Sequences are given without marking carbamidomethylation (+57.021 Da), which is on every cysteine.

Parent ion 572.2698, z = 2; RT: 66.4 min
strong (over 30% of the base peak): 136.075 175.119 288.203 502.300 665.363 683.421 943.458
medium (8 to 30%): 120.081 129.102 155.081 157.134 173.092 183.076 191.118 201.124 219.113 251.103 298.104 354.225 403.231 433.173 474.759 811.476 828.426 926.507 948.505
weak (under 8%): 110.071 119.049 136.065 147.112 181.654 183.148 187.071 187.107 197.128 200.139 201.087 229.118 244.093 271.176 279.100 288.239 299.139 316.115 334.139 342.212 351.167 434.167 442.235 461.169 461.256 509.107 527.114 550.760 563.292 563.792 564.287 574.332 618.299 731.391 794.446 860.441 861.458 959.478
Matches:
- EADYYVDLR (near certain, 99%)
PTMs: none; Calculated monoisotopic mass: 1142.5244 Da; Precursor error: +0.6 ppm; Share of listed intensity explained: 57%; Cleavages seen: 7 of 8; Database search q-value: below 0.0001; Measured neutral mass: 1142.525 Da
Peak labels: y1 (175.12); y2 (288.20); y3 (403.23); y4 (502.30); y5 (665.36); y6 (828.43); y7 (943.46); b2 (201.09); b3 (316.12); y2-NH3 (271.18); b2-H2O (183.08); b3-H2O (298.10); b4-H2O (461.17); a2 (173.09); internal-AD (187.07); internal-DL-CO (201.12); internal-DL (229.12); internal-DY-CO (251.10); internal-DY (279.10); Y immonium (136.08)
Apparently also in the isolation window: FADQPNAILR (2+, m/z 572.81): b2 (219.11); b3 (334.14); y6 (683.42); y7 (811.48); y8 (926.51)

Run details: Taxon: Mycobacterium tuberculosis H37Rv. The digestion used trypsin. Acquisition was done on Orbitrap Eclipse.